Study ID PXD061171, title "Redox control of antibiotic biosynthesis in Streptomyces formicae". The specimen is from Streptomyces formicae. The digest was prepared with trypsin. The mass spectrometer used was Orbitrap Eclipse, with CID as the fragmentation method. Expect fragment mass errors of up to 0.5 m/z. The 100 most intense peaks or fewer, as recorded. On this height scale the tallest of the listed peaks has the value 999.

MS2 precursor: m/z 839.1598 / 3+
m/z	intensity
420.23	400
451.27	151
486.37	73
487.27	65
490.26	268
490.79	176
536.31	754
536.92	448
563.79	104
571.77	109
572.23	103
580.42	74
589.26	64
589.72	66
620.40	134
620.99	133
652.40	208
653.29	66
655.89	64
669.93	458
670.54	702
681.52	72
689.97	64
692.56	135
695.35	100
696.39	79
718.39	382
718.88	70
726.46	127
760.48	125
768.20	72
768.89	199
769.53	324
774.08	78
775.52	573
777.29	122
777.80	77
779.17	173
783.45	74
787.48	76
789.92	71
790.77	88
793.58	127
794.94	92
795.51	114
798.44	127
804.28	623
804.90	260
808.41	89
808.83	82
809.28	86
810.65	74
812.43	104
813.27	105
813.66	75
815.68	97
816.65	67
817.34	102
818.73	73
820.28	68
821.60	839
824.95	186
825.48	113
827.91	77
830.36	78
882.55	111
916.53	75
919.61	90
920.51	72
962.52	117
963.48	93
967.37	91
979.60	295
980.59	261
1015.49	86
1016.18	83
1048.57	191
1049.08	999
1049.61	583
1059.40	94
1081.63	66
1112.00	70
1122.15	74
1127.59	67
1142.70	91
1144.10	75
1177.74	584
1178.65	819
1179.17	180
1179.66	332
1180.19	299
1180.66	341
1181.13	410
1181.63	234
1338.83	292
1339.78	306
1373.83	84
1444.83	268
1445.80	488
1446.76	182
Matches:
1. [TMTpro]-DIRPVADAPVPTPGPLEVLVR, 0.99
Elemental formula: C108[13C]7H192N28[15N]2O32
Calculated monoisotopic mass: 2514.4494 Da
Bonds covered: 10 of 20
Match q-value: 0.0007
Measured neutral mass: 2514.458 Da
Residues the ladder does not order: I2-D7, P15-E17, V18-R21
Annotated peaks: y20++ (1049.08); b7++ (536.31); y11 (1177.74); b10++ (669.93); b1 (420.23); b11++ (718.39); b10 isotope (1339.78); y9 (979.60); b10 (1338.83); y14 (1444.83); b12++ (768.89); b9++ (620.40); y7 (825.48); y8 (882.55); b8++ (571.77); b13++ (817.34); b8 (1142.70); b17++ (1015.49); y13 (1373.83); y11-H2O++ (580.42); y4 (486.37); y11++ (589.26)